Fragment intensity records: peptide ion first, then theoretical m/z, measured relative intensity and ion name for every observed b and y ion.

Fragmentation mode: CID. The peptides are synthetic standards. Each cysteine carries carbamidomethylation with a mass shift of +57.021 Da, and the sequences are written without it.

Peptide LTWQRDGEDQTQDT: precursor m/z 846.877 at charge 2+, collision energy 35
> (235.092 0.1) y2
> (363.151 7.1) y3
> (401.218 1.5) b3
> (429.217 1.1) b7²⁺
> (464.199 13.5) y4
> (529.277 5.1) b4
> (551.252 1.9) b9²⁺
> (592.257 10.6) y5
> (615.281 3.8) b10²⁺
> (646.771 2.3) y11²⁺
> (665.805 15.7) b11²⁺
> (685.378 32.3) b5
> (707.284 14.6) y6
> (729.834 46.9) b12²⁺
> (739.811 62.9) y12²⁺
> (787.348 100.0) b13²⁺
> (790.335 6.0) y13²⁺
> (800.405 22.6) b6
> (836.327 1.1) y7
> (857.426 7.8) b7
> (893.348 8.3) y8
> (986.469 55.2) b8
> (1008.375 13.6) y9
> (1101.496 42.8) b9
> (1164.476 21.8) y10
> (1229.555 59.3) b10
> (1292.535 8.9) y11
> (1330.602 34.1) b11
> (1458.661 5.3) b12
> (1478.614 3.6) y12
> (1573.688 0.2) b13
> (1579.662 0.1) y13

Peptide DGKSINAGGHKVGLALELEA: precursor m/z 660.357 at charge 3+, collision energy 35
> (219.098 2.2) y2
> (251.137 0.5) b5²⁺
> (301.151 1.7) b3
> (308.158 0.3) b6²⁺
> (332.182 3.8) y3
> (343.677 0.8) b7²⁺
> (372.188 1.7) b8²⁺
> (388.183 1.0) b4
> (400.698 0.6) b9²⁺
> (461.224 2.0) y4
> (469.228 3.9) b10²⁺
> (501.267 2.4) b5
> (521.811 0.3) y10²⁺
> (533.275 4.9) b11²⁺
> (574.308 4.4) y5
> (582.810 9.6) b12²⁺
> (590.340 2.5) y11²⁺
> (611.320 3.7) b13²⁺
> (615.310 20.6) b6
> (618.851 4.7) y12²⁺
> (645.345 3.1) y6
> (647.362 3.5) y13²⁺
> (667.862 3.2) b14²⁺
> (682.880 1.1) y14²⁺
> (686.347 2.2) b7
> (703.381 7.8) b15²⁺
> (739.902 2.0) y15²⁺
> (743.368 1.9) b8
> (758.429 6.3) y7
> (759.923 21.8) b16²⁺
> (796.444 4.4) y16²⁺
> (800.390 1.5) b9
> (815.451 13.3) y8
> (824.444 84.2) b17²⁺
> (839.960 14.4) y17²⁺
> (880.986 100.0) b18²⁺
> (914.519 1.4) y9
> (932.518 0.8) y19²⁺
> (937.449 1.9) b10
> (945.508 10.2) b19²⁺
> (1042.614 1.7) y10
> (1065.544 0.4) b11
> (1164.612 0.4) b12
> (1179.673 0.2) y11
> (1221.633 0.1) b13
> (1236.695 0.1) y12
> (1293.716 0.2) y13
> (1334.718 0.1) b14
> (1405.755 0.1) b15

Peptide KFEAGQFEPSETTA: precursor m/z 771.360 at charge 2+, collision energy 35
> (276.171 0.8) b2
> (292.150 3.3) y3
> (405.213 3.2) b3
> (421.193 0.8) y4
> (476.250 3.0) b4
> (508.225 1.4) y5
> (533.272 4.5) b5
> (605.278 82.4) y6
> (625.788 5.3) b11²⁺
> (661.330 12.1) b6
> (676.312 24.8) b12²⁺
> (726.836 38.0) b13²⁺
> (734.320 15.7) y7
> (808.399 22.7) b7
> (881.389 9.2) y8
> (937.441 100.0) b8
> (1009.447 1.6) y9
> (1034.494 1.3) b9
> (1066.469 3.9) y10
> (1121.526 4.0) b10
> (1137.506 4.6) y11
> (1250.569 17.6) b11
> (1266.548 0.9) y12
> (1351.616 11.8) b12
> (1452.664 0.1) b13

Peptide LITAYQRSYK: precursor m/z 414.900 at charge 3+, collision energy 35
> (147.113 0.1) y1
> (155.592 0.1) y2²⁺
> (199.108 17.8) y3²⁺
> (227.175 10.9) b2
> (277.158 0.1) y4²⁺
> (310.176 0.1) y2
> (328.223 0.6) b3
> (341.188 0.1) y5²⁺
> (397.208 0.4) y3
> (399.260 0.1) b4
> (422.719 1.8) y6²⁺
> (458.238 3.6) y7²⁺
> (467.261 0.1) b8²⁺
> (508.762 100.0) y8²⁺
> (548.793 0.7) b9²⁺
> (553.309 0.1) y4
> (562.324 0.1) b5
> (565.304 4.9) y9²⁺
> (681.368 0.1) y5
> (690.382 0.1) b6
> (844.431 0.1) y6
> (915.468 0.1) y7
> (933.515 0.1) b8

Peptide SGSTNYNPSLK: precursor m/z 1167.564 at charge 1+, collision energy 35
> (347.229 2.6) y3
> (444.282 100.0) y4
> (447.183 1.8) b5
> (558.325 44.4) y5
> (610.247 11.2) b6
> (721.388 25.5) y6
> (724.290 15.8) b7
> (821.342 4.0) b8
> (835.431 15.2) y7
> (908.374 10.3) b9
> (936.479 16.5) y8
> (1021.458 40.1) b10
> (1023.511 21.7) y9
> (1080.532 3.8) y10